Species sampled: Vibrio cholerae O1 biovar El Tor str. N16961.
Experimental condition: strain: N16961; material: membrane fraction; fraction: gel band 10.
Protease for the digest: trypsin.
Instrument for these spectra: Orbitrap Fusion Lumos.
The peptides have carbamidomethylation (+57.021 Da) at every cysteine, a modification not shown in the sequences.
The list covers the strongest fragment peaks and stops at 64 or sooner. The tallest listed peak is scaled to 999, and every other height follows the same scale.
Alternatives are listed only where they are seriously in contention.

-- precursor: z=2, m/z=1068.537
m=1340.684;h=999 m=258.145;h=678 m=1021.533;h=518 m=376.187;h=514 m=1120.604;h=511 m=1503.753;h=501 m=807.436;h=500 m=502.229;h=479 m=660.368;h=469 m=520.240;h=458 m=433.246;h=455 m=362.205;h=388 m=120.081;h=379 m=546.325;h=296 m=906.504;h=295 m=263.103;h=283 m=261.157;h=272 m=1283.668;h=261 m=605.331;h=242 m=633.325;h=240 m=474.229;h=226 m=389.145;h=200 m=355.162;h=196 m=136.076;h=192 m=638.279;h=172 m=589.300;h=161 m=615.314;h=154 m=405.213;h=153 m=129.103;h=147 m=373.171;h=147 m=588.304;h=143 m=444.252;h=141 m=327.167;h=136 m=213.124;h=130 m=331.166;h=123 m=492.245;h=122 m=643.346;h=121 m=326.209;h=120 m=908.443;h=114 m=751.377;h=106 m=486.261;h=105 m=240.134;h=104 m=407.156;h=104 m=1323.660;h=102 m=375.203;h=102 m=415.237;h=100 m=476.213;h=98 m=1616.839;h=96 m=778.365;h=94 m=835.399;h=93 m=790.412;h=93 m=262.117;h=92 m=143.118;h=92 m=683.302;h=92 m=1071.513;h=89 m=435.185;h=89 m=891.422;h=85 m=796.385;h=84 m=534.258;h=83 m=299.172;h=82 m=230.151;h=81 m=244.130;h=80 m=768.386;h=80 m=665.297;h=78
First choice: SGIFDLYGYVDVFNLATNK (confidence 99%)
Formula: C100H146N22O30; Monoisotopic mass: 2135.0575 Da; From protein: Outer membrane protein OmpK (VC_2305, Q9KPR1); Location: 94-112; Protein's organism: Vibrio cholerae; Precursor neutral mass: 2135.059 Da
Peak labels:
* 120.081 = imm F
* 129.103 = y1-18
* 136.076 = imm Y
* 230.151 = a3
* 240.134 = b3-18
* 244.130 = y2-17
* 258.145 = b3
* 261.157 = y2
* 262.117 = int FN
* 263.103 = int FD
* 299.172 = int NLA
* 362.205 = y3
* 375.203 = int FNL
* 376.187 = int IFD
* 405.213 = b4
* 433.246 = y4
* 435.185 = int GYVD
* 476.213 = int DVFN
* 492.245 = a5
* 502.229 = b5-18
* 520.240 = b5
* 546.325 = y5
* 605.331 = a6
* 615.314 = b6-18
* 633.325 = b6
* 643.346 = y6-17
* 660.368 = y6
* 790.412 = y7-17
* 796.385 = b7
* 807.436 = y7
* 835.399 = b8-18
* 906.504 = y8
* 1021.533 = y9
* 1120.604 = y10
* 1283.668 = y11
* 1323.660 = y12-17
* 1340.684 = y12
* 1503.753 = y13
* 1616.839 = y14